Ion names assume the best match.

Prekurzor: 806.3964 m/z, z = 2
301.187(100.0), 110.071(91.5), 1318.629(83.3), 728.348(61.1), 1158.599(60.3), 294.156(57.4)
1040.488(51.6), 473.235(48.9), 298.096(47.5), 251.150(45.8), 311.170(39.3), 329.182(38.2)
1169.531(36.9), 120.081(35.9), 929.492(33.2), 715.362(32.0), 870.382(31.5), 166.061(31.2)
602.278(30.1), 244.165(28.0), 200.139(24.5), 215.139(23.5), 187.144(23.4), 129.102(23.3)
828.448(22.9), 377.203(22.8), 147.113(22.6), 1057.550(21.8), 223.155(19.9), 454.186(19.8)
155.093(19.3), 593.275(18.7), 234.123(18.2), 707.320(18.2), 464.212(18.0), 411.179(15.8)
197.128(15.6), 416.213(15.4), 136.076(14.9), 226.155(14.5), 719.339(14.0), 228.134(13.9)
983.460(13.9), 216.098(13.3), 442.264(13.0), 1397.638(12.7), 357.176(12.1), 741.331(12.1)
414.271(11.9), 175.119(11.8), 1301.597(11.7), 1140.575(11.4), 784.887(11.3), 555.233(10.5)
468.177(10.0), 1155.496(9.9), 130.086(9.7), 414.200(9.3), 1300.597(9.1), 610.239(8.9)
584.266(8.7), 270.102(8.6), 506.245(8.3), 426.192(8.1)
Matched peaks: 147.11 y1 +K, 244.17 y2 +P, 301.19 y3 +G, 416.21 y4 +D, 473.24 y5 +G, 602.28 y6 +E, 715.36 y7 +L, 828.45 y8 +L, 929.49 y9 +T, 1057.55 y10 +Q, 1158.60 y11 +T, 1318.63 y12 +C(cam), 728.35 y13 2+ +H, 294.16 b2 +(carb)-IH, 454.19 b3 +C(cam), 555.23 b4 +T, 130.09 y1-NH3, 226.16 y2-H2O, 584.27 y6-H2O, 1301.60 y12-NH3, 719.34 y13-H2O 2+, 129.10 a1, 426.19 a3, 187.14 internal-TL-CO, 197.13 internal-TL-H2O, 215.14 internal-TL, 270.10 internal-HC(cam)-CO, 298.10 internal-HC(cam), 110.07 imm(H)
Proposed sequence: (carb)-IHC(cam)TQTLLEGDGPK, near certain, 99%
Chemical formula: C67H110N20O24S | Intensity explained: 58% | Protein match: Cellular retinoic acid-binding protein 1 (CRABP1, P29762) | Location: 94-107 | Protein's organism: Homo sapiens | Stretches of unproven order: none

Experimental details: The sample was taken from Homo sapiens. Sample details: clinical group: histologically normal; time: adult; material: retina; extract: basic reversed-phase peptide fractionation; method: basic reversed-phase fractionation, LTQ Orbitrap Elite; fraction: 07. The sample was digested using trypsin. Fragmentation technique: HCD.